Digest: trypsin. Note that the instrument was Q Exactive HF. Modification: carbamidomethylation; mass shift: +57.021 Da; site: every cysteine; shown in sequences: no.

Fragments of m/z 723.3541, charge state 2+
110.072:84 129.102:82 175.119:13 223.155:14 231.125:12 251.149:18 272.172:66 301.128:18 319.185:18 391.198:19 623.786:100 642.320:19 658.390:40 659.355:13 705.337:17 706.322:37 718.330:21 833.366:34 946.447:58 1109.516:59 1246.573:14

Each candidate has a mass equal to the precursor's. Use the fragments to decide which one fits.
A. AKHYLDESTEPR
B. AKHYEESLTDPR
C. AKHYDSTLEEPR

AKHYLDESTEPR, labeled A. How many b and y ions match? 8 for A, 6 for B and 6 for C.

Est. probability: 99%
Interpreted peaks: imm. H = 110.072, y1 = 175.119, y2 = 272.172, internal HY = 301.128, b3-H2O = 319.185, y10^2 = 623.786, y6 = 718.330, y7 = 833.366, y8 = 946.447, y9 = 1109.516, y10 = 1246.573